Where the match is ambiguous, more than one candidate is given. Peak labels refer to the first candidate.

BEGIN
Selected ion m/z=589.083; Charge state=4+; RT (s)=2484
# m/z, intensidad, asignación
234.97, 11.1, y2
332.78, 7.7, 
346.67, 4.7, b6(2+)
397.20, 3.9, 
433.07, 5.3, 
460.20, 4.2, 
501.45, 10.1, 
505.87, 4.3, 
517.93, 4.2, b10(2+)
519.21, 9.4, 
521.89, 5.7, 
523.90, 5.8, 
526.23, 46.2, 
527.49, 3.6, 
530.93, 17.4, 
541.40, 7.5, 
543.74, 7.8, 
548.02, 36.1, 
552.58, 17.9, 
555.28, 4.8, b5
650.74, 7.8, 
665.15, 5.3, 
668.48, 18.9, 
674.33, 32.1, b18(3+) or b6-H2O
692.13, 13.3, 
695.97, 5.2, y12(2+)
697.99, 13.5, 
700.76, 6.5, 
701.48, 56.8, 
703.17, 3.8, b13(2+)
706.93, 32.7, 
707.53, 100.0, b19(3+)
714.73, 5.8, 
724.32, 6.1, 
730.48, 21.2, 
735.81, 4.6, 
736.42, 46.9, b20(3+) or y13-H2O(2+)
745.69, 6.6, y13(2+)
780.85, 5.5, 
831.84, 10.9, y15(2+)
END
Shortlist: {"LVRSVHTAVAKNKRQPYAVSE": "99%"}
Calculated mass: 2352.3026 Da
Share of listed intensity explained: 37%
Cleavages seen: 7 of 20
Termini: one end was not made by the enzyme

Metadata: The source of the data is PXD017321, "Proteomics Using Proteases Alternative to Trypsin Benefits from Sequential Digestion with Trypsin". The sample was prepared from Schizosaccharomyces pombe OY26. Cells lysed in RIPA with protease inhibitors, short in-gel run on 4-12% Bis-Tris gel, reduction/alkylation, in-gel digestion (AspN or GluC, 16 h), C18 StageTip desalting; nanoLC C18 110 min gradient, Orbitrap Elite, top-20 CID in ion trap. The sample: strain: oy26; material: whole cell lysate; extract: in-gel digest with GluC. Digestion protease: Glu-C. Precursors were fragmented using CID; instrument: LTQ Orbitrap Elite. The fragment scans are low resolution (about ±0.5 m/z).